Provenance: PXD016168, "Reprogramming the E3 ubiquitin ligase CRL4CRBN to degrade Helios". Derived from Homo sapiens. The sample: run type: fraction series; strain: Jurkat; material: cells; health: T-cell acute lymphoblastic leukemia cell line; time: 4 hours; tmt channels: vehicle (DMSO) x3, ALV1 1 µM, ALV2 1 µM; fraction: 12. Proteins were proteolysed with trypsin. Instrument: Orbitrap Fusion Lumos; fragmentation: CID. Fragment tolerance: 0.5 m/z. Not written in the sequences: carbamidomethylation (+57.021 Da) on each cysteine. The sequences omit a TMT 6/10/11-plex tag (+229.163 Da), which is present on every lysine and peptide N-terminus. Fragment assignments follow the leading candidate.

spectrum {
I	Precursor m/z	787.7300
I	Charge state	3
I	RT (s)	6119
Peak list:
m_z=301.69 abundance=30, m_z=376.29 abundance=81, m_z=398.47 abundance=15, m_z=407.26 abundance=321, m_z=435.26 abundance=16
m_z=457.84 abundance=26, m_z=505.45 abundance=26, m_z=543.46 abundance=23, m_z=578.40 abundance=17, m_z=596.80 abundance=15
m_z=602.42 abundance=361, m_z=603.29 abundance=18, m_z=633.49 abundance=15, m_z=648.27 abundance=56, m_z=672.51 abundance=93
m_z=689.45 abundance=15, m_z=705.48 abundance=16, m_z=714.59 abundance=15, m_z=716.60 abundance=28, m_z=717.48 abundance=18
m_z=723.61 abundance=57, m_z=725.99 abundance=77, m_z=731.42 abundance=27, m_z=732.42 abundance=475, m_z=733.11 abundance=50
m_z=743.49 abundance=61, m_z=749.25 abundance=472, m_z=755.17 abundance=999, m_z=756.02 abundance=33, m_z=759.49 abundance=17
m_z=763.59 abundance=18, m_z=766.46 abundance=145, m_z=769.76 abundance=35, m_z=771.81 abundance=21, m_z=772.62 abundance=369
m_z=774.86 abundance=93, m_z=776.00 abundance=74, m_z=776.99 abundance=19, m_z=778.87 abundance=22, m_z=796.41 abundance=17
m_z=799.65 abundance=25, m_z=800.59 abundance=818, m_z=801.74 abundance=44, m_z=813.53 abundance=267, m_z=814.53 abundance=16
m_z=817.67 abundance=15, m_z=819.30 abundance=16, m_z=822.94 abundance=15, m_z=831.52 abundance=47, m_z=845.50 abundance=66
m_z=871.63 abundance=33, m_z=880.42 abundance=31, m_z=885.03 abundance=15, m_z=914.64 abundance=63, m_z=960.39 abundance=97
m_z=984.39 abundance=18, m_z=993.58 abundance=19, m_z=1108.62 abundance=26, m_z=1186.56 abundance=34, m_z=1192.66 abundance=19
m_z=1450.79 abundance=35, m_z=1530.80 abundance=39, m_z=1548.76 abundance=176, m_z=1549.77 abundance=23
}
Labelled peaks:
301.69 y3(2+)
376.29 y1
407.26 y5(2+)
457.84 y6(2+)
505.45 y2
543.46 b3
602.42 y3
603.29 y3 iso1
672.51 b4
716.60 y4
725.99 b12-H3PO4(2+)
732.42 y12-H3PO4(2+) or y11(2+)
755.17 prec-H3PO4(3+)
772.62 y12-H2O(2+) or a5
774.86 b12(2+)
800.59 b5
801.74 b5 iso1
813.53 y5
814.53 y5 iso1
831.52 b14-H3PO4(2+)
845.50 y13(2+)
871.63 b14-H2O(2+)
914.64 y6
1108.62 b8
1450.79 b12-H3PO4
1530.80 b12-H2O
1548.76 b12
1549.77 b12 iso1
First choice: ISLEQPPNGS[Phospho]DTPNPEK (fairly high, 95%)
PTMs: phosphorylation on S10
Mass error: +0.6 ppm
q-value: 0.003
Order not fixed by the main ion series: I1-L3, P6-N8, G9-D11